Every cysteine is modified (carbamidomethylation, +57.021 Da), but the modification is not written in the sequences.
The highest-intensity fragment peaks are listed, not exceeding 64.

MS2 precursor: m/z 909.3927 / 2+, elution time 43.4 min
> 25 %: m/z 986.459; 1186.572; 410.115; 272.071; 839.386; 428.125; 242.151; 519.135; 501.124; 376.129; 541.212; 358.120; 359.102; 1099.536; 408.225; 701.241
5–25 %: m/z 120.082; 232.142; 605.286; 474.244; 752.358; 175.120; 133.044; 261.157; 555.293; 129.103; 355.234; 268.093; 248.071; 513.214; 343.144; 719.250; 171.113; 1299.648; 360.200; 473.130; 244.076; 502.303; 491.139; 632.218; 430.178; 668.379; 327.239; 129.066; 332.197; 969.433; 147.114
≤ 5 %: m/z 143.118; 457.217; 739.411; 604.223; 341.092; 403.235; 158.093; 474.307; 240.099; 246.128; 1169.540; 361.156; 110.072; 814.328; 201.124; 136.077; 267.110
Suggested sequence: (pyro)-QCSCISIFSFMNQGR (secure, 99%)
Modifications: cyclisation to pyroglutamate on the N-terminus
Molecular formula: C76H116N22O24S3
Precursor error: +0.7 ppm
Protein: Scleritin (I1VRM5)
Measured neutral mass: 1816.771 Da
Order not fixed by the main ion series: Q1-C2
Peaks accounted for:
mz,ion
120.082,imm(F)
133.044,imm(C(cam))
158.093,y(1)-NH3
175.120,y(1)
201.124,IS internal
232.142,y(2)
244.076,a(2)
248.071,CS internal
272.071,b(2)
341.092,b(3)-H2O
343.144,SCI-H2O internal
359.102,b(3)
360.200,y(3)
361.156,SCI internal
457.217,y(4)-NH3
474.244,y(4)
491.139,a(4)
501.124,b(4)-H2O
519.135,b(4)
604.223,a(5)
605.286,y(5)
632.218,b(5)
701.241,b(6)-H2O
719.250,b(6)
752.358,y(6)
814.328,b(7)-H2O
839.386,y(7)
969.433,y(8)-NH3
986.459,y(8)
1099.536,y(9)
1169.540,y(10)-NH3
1186.572,y(10)
1299.648,y(11)

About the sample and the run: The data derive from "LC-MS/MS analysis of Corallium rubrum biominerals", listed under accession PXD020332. Origin (species): Corallium rubrum. Recorded for this sample: material: sclerites; extract: insoluble organic matrix (acetic acid insoluble); setting: aquarium-cultured colonies, 18 °C seawater. Protease for the digest: trypsin. Instrument of acquisition: Q Exactive HF.